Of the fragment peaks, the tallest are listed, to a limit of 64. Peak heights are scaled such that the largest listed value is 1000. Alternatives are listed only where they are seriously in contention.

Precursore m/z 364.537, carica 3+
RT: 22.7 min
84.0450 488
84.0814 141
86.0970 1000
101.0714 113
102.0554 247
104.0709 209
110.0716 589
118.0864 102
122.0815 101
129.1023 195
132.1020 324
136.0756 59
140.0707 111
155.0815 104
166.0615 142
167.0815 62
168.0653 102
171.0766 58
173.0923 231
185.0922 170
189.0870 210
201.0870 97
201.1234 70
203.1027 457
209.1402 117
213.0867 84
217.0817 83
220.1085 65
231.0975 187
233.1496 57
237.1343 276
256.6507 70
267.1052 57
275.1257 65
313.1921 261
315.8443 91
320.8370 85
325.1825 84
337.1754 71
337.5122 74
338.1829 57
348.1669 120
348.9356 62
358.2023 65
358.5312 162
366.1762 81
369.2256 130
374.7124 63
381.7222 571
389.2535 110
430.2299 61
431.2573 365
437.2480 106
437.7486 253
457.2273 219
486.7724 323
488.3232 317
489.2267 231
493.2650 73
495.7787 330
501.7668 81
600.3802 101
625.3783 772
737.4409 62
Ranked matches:
1) TEVHHVRTL, probability 99%
PTMs: none | Molecular formula: C47H78N16O14 | Backbone bonds with an ion: 8 of 8 | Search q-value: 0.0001 | Observed mass: 1090.589 Da
Matched peaks:
84.0450 488 <Imm-E-18>
84.0814 141 <?>
86.0970 1000 <Imm-L/I>
101.0714 113 <?>
102.0554 247 <Imm-E>
104.0709 209 <?>
110.0716 589 <Imm-H>
118.0864 102 <?>
122.0815 101 <?>
129.1023 195 <?>
132.1020 324 <y1>
136.0756 59 <?>
140.0707 111 <?>
155.0815 104 <?>
166.0615 142 <?>
167.0815 62 <?>
168.0653 102 <?>
171.0766 58 <?>
173.0923 231 <?>
185.0922 170 <?>
189.0870 210 <?>
201.0870 97 <?>
201.1234 70 <?>
203.1027 457 <a2>
209.1402 117 <internal VH-28>
213.0867 84 <b2-18>
217.0817 83 <?>
220.1085 65 <?>
231.0975 187 <b2>
233.1496 57 <y2>
237.1343 276 <internal VH>
256.6507 70 <?>
267.1052 57 <?>
275.1257 65 <internal HH>
313.1921 261 <y5(2+)>
315.8443 91 <?>
320.8370 85 <?>
325.1825 84 <?>
337.1754 71 <?>
337.5122 74 <?>
338.1829 57 <?>
348.1669 120 <internal EVH-18>
348.9356 62 <?>
358.2023 65 <?>
358.5312 162 <parent-18(3+)>
366.1762 81 <internal EVH>
369.2256 130 <?>
374.7124 63 <?>
381.7222 571 <y6(2+)>
389.2535 110 <y3>
430.2299 61 <b7(2+)>
431.2573 365 <y7(2+)>
437.2480 106 <?>
437.7486 253 <?>
457.2273 219 <?>
486.7724 323 <y8-18(2+)>
488.3232 317 <y4>
489.2267 231 <?>
493.2650 73 <?>
495.7787 330 <y8(2+)>
501.7668 81 <?>
600.3802 101 <?>
625.3783 772 <y5>
737.4409 62 <?>

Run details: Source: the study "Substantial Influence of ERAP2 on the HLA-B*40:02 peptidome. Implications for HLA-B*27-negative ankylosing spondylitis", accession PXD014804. Sample source (organism): Homo sapiens. Experimental condition: strain: HMy2.C1R transfected with HLA-B*40:02; material: B lymphoblastoid cells; extract: HLA class I-bound peptides (W6/32 immunoaffinity, acid elution). These peptides were analyzed without prior protease digestion. How were the spectra acquired? On Q Exactive, using HCD.